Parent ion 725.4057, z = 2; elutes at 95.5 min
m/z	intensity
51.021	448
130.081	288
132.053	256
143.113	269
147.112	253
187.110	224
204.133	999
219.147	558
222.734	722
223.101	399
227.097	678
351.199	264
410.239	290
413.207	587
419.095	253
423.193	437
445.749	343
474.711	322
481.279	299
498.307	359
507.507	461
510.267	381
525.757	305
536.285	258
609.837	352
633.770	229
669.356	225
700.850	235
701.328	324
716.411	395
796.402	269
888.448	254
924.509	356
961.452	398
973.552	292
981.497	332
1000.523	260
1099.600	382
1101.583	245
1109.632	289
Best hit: LGGNALPELIVFGK with a sodium ion in place of a proton (+21.982 Da); the site is not settled [uncertain, 40%]
What each peak is:
| m/z | ion |
|---|---|
| 147.112 | y1 |
| 187.110 | y2-NH3 |
| 204.133 | y2 |
| 351.199 | y3 |
| 413.207 | b5 |
| 924.509 | y8 |
| 1000.523 | b10 |
| 1099.600 | b11 |

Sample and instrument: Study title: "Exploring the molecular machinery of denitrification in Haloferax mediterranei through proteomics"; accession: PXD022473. The biological source of the sample is Haloferax mediterranei ATCC 33500. Sample conditions: strain: R-4 (ATCC 33500); material: membrane fraction (detergent micelles); genotype: wild type; treatment: anaerobic with 50 mM nitrate (denitrifying); time: 6 days anaerobic incubation; medium: 20% salt water with 0.5% yeast extract; extract: Triton X-100 solubilised membrane proteins; method: reversed-phase peptide LC, positive ESI QTOF, Auto MS/MS. Protease: trypsin. Ions fragmented via CID.